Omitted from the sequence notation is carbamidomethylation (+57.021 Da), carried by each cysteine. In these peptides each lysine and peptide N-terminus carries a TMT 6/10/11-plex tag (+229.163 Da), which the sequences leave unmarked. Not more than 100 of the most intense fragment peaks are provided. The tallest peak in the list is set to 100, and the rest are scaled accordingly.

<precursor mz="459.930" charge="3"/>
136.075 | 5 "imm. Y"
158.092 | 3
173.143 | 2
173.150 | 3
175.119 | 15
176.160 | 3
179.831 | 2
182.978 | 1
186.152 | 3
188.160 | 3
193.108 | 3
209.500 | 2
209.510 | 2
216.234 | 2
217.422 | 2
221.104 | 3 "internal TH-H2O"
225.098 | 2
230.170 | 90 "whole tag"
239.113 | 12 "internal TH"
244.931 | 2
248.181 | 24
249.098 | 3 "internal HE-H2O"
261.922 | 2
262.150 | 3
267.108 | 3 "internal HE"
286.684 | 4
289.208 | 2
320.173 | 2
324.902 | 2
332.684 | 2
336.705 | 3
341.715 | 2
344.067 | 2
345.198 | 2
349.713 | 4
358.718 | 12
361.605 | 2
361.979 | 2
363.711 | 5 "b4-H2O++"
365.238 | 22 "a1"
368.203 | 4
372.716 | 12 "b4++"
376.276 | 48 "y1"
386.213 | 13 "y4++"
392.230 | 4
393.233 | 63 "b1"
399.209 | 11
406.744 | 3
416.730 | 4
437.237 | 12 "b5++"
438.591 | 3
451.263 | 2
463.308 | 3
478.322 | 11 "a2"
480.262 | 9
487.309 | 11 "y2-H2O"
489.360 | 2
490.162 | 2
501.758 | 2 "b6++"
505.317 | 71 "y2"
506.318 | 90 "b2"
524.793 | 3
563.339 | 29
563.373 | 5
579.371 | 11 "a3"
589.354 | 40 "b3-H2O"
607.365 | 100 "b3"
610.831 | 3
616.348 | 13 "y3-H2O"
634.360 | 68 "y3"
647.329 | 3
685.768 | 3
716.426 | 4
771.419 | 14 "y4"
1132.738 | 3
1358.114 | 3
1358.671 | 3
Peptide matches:
* YLTHEEK - near certain
PTMs: only the fixed ones
Chemical formula: C57[13C]8H102N12[15N]2O18
Monoisotopic mass: 1376.7706 Da
Share of listed intensity explained: 76%
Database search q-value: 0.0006
Protein match: Proline and serine-rich protein 2 (PROSER2, Q86WR7)
Location: 53-59
Species: Homo sapiens
Residues whose order the peaks leave open: none

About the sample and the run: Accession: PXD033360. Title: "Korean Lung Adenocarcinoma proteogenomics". Sample: Homo sapiens. Experimental condition: material: lung tissue; clinical group: never-smoker lung adenocarcinoma without EGFR or ALK alteration; extract: tryptic peptides, high-pH reversed-phase fraction, global proteome; fraction: 10. The digesting enzyme was trypsin. Acquisition details: instrument Q Exactive, fragmentation HCD.